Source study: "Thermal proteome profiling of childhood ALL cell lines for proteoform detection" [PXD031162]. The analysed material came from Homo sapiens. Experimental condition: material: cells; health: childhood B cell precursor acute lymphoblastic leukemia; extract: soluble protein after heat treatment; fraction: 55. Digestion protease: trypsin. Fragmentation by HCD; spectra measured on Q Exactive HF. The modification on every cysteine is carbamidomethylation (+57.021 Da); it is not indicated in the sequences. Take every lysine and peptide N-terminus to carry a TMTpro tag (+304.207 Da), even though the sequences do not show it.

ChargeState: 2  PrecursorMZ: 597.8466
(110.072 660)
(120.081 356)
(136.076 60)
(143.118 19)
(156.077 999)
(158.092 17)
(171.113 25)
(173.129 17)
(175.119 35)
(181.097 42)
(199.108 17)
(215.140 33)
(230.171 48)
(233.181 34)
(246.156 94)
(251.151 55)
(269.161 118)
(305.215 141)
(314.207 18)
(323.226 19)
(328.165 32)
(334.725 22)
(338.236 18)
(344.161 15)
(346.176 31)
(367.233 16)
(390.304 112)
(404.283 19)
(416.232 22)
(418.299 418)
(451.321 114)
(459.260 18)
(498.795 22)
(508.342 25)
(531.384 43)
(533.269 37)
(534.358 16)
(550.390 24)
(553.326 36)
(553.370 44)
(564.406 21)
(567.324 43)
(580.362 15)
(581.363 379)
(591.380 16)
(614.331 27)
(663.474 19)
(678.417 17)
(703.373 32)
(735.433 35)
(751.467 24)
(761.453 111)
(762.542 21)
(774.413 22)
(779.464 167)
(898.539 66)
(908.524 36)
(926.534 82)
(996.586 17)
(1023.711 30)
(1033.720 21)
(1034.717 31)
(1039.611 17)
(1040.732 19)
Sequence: IYPTFLH, probability 0.98
Mods: only the fixed ones
Elemental formula: C53[13C]7H88N10[15N]2O13
Mass error: +1.4 ppm
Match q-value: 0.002
Peak identities: H immonium = 110.072 | F immonium = 120.081 | Y immonium = 136.076 | y1 = 156.077 | int(PT-CO) = 171.113 | int(PT-H2O) = 181.097 | int(PT) = 199.108 | y2-H2O = 251.151 | y2 = 269.161 | intact tag = 305.215 | int(PTF-H2O) = 328.165 | int(PTF) = 346.176 | a1 = 390.304 | y3 = 416.232 | b1 = 418.299 | int(PTFL) = 459.260 | a2 = 553.370 | b2 = 581.363 | y5 = 614.331 | b3 = 678.417 | a4 = 751.467 | b4-H2O = 761.453 | b4 = 779.464 | a5 = 898.539 | b5-H2O = 908.524 | b5 = 926.534 | b6 = 1039.611